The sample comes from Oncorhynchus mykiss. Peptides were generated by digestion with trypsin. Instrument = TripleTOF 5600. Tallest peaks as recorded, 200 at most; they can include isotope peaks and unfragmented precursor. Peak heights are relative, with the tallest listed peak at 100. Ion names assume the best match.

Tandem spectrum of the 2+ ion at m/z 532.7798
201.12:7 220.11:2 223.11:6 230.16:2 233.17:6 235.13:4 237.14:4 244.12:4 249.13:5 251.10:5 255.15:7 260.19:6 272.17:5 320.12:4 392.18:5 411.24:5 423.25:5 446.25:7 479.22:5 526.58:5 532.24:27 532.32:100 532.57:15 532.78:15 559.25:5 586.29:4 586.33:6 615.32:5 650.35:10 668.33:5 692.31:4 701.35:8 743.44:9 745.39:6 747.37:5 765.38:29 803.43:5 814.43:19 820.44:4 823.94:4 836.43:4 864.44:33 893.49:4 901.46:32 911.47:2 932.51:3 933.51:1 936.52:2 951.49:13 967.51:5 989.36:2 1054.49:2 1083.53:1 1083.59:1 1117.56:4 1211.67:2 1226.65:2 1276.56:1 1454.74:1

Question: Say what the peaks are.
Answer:
201.12: b2+
320.12: int. DGF
446.25: y4+
650.35: y6+
747.37: y7-H2O+
765.38: y7+
803.43: b8+
864.44: y8+
951.49: y9+

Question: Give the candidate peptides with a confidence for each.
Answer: LSVDGFAIDK [good, 90%]